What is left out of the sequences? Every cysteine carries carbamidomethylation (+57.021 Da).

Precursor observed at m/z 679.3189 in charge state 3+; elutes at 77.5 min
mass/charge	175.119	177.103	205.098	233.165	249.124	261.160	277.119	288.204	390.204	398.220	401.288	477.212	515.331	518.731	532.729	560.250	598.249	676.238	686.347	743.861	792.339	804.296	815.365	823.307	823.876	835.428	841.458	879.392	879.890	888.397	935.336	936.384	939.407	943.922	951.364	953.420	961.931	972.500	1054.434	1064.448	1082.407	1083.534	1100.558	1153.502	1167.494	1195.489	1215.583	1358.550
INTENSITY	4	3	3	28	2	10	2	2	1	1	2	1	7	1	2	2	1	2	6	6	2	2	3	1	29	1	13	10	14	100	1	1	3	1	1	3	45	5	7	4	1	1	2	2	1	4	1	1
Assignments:
175.119 y1
288.204 y2
401.288 y3
515.331 y4
841.458 y6
972.500 y7
1100.558 y8
1215.583 y9
686.347 y10 2+
743.861 y11 2+
823.876 y12 2+
888.397 y13 2+
961.931 y14 2+
261.160 b2
390.204 b3
936.384 b7
1064.448 b8
532.729 b8 2+
1195.489 b9
598.249 b9 2+
1358.550 b10
1083.534 y8-NH3
815.365 y12-NH3 2+
879.392 y13-H2O 2+
879.890 y13-NH3 2+
953.420 y14-NH3 2+
233.165 a2
1167.494 a9
249.124 internal-FE-CO
277.119 internal-FE
What it could be: {"LFECDRDQMYYNLLR": "high"}
Modifications: only the fixed ones; Chemical formula: C89H134N24O27S2; Protein: Leucine-rich PPR motif-containing protein, mitochondrial (Lrpprc, G3GV47); Position in protein: 948-962; Organism: Cricetulus griseus; Order not shown by the fragments: none

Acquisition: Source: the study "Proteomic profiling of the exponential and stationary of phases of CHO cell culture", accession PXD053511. The sample under study is from Cricetulus griseus. Sample conditions: strain: CHO-K1GS (non-antibody producing); material: cell pellet; medium: CD FortiCHO with 4 mM L-glutamine; treatment: cycloheximide before harvest; dose: 100 µg/ml for 5 min; time: 96 h (exponential phase). Proteolysis: trypsin. The instrument in this experiment was Orbitrap Eclipse; ions were fragmented by HCD.